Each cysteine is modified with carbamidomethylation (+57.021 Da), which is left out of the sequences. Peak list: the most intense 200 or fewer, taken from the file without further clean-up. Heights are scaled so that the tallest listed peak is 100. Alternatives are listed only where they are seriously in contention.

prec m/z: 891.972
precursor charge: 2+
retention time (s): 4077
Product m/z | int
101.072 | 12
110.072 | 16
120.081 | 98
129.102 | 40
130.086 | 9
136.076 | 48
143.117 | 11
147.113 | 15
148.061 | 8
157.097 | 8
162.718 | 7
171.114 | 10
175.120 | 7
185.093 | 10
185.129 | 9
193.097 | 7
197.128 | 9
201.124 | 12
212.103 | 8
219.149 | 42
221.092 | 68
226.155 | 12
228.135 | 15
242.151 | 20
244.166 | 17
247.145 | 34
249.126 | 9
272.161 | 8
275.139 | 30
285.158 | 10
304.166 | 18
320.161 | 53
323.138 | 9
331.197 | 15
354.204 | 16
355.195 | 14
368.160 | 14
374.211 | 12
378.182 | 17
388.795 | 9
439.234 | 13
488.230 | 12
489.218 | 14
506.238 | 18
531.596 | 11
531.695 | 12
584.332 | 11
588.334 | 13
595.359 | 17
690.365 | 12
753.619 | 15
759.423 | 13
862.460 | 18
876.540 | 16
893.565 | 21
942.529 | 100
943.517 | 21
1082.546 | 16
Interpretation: YGVFVQFPSGLSGLSPK
Est. probability: 99%
Chemical formula: C85H127N19O23; Theoretical neutral mass: 1781.9352 Da; Intensity explained: 61%; Backbone bonds with an ion: 8 of 16; Protein: Protein RRP5 homolog (Pdcd11, Q6NS46); Measured neutral mass: 1781.929 Da; Termini: one end was not made by the enzyme; Stretches of unproven order: Y1-G2, F4-F7, P8-G10, S12-L14
Fragment matches:
101.07  imm(Q)
120.08  imm(F)
129.10  y1-H2O
130.09  y1-NH3
136.08  imm(Y)
143.12  int(GL-CO)
147.11  y1
157.10  int(GV)
171.11  int(GL)
185.09  int(PS)
193.10  a2
201.12  int(LS)
219.15  int(VF-CO)
221.09  b2
226.16  y2-H2O
228.14  int(VQ)
244.17  y2
247.15  int(VF)
304.17  int(GVF)
320.16  b3
331.20  y3
355.20  int(PSGL)
588.33  y6
942.53  y10
1082.55  b10

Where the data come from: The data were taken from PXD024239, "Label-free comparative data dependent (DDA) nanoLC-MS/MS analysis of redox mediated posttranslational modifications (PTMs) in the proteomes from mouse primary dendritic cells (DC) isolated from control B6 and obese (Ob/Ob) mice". Sample source (organism): Mus musculus. Cleaved with trypsin. Mass spectrometer: Q Exactive HF.